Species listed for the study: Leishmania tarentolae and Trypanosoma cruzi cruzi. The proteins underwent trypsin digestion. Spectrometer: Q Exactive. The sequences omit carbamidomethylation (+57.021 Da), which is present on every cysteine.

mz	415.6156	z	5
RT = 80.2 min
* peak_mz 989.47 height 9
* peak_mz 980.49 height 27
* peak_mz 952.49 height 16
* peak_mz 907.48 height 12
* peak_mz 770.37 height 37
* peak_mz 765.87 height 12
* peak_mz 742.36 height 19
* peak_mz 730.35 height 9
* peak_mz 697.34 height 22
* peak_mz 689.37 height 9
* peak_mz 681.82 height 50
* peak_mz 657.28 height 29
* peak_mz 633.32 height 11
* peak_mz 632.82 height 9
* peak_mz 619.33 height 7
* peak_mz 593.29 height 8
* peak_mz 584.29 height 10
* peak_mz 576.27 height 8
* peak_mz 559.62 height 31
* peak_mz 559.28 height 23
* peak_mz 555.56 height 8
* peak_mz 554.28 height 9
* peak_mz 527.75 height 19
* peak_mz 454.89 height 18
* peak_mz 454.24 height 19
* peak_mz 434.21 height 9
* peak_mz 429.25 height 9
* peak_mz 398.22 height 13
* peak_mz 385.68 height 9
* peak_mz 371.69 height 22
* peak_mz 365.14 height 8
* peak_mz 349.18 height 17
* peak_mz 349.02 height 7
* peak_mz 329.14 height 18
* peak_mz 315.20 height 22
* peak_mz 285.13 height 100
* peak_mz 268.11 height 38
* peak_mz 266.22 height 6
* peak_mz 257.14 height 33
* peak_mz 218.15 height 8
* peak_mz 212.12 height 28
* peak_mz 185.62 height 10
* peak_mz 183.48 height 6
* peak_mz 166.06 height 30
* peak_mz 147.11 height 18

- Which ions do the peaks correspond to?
  m/z 147.11: y1 +K
m/z 218.15: y2 +A
m/z 315.20: y3 +P
m/z 429.25: y4 +N
m/z 697.34: y6 +HM
m/z 349.18: y6++
m/z 907.48: y8 +PL
m/z 454.24: y8++
m/z 559.62: y14+++
m/z 398.22: b3 +LFH
m/z 527.75: b8++
m/z 584.29: b9++ +I
m/z 632.82: b10++ +P
m/z 689.37: b11++ +L
m/z 593.29: PLHMN internal
m/z 657.28: PCREN internal
m/z 633.32: b10++ 13C

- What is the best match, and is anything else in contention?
  LFHPCRENIPLHMNPAK, near certain, 99%

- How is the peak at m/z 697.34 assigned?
  What appears at m/z 697.34 is y6, namely the last 6 residues (HMNPAK), charge 1+.

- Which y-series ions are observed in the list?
  y1, y2, y3, y4, y6, y8 and y14.

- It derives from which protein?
  Large ribosomal subunit protein uL15/eL18 domain-containing protein (C3747_6g693, A0A2V2XHS9, Trypanosoma cruzi), residues 13 to 29 (shared; other genes: 2).